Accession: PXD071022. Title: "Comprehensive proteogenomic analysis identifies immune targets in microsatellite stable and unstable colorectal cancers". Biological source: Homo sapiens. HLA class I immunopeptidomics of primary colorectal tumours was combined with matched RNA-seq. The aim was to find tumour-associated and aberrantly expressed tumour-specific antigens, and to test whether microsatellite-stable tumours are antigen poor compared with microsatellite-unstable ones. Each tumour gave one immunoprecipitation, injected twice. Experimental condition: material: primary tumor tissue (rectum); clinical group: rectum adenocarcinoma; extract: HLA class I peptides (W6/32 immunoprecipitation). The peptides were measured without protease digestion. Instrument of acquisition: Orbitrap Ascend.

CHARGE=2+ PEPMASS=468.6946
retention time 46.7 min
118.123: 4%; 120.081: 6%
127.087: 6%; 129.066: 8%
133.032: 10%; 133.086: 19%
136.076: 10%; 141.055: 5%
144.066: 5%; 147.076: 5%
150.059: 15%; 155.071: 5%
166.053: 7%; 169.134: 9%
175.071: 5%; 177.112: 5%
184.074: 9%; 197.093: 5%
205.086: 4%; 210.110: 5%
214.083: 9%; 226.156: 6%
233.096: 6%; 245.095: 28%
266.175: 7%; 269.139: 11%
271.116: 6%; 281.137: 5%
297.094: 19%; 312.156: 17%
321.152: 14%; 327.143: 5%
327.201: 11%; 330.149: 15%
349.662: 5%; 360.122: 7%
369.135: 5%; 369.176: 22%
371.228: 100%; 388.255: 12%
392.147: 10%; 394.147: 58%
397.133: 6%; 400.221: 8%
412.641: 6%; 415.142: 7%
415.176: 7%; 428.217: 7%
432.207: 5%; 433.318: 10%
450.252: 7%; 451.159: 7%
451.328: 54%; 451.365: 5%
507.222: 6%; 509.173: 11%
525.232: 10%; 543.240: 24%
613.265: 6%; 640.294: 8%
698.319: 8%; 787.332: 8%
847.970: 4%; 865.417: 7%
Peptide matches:
  SSGPVDPM[Oxidation]M: fairly confident, 85%
  SSGPVDPMM[Oxidation]: doubtful, 15%
Molecular formula: C37H61N9O15S2 | Calculated mass: 935.3729 Da | Error: +1.9 ppm | Explained intensity: 35% | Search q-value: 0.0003 | Source protein: Maspardin (SPG21, Q9NZD8) | Taxon: Homo sapiens | Residues whose order the peaks leave open: G3-V5
Annotated peaks (best match):
147.076  a2
150.059  y1
175.071  b2
214.083  b3-H2O
233.096  y2-CH4SO
297.094  y2
312.156  PVD internal
330.149  y3-CH4SO
360.122  DPM[Oxidation] internal
369.176  GPVD internal
394.147  y3
400.221  a5
428.217  b5
509.173  y4
525.232  b6-H2O
543.240  b6
640.294  b7
698.319  y7-CH4SO
787.332  b8